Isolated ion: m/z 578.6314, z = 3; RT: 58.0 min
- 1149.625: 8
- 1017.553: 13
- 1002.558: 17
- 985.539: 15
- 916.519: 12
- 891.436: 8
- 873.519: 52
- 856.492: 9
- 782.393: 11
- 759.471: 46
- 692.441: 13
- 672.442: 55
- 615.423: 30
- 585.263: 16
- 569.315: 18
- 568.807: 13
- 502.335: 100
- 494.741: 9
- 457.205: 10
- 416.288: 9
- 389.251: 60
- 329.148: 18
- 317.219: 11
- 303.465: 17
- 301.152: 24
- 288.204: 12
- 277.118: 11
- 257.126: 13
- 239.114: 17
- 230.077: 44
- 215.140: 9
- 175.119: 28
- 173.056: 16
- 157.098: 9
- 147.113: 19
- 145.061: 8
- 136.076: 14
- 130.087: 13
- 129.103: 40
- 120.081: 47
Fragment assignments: {"y1": 175.119, "y2": 288.204, "y3": 389.251, "y4": 502.335, "y5": 615.423, "y6": 672.442, "y7": 759.471, "y8": 873.519, "y9": 1002.558, "y10": 1149.625, "b2": 173.056, "b3": 230.077, "b4": 329.148, "b5": 457.205, "b6": 585.263, "y8-NH3": 856.492, "y9-NH3": 985.539, "a2": 145.061, "a4": 301.152, "int. GV-CO": 129.103, "int. GV": 157.098, "int. LT": 215.140, "int. QQ": 257.126, "int. FE": 277.118, "imm. F": 120.081}
Hits:
1. DGGVQQFENSGLLTLR (prob. 99%)
PTMs: none
Elemental formula: C74H120N22O26
Monoisotopic mass: 1732.8744 Da
Measured neutral mass: 1732.872 Da
Residues the ladder does not order: D1-G2

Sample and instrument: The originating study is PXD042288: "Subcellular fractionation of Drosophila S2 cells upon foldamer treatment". Sample from Drosophila melanogaster. Experimental condition: material: cultured cells; medium: Schneider's Drosophila medium; time: 48 h. Proteins were digested with trypsin. The instrument was Q Exactive HF, and the fragmentation method was HCD.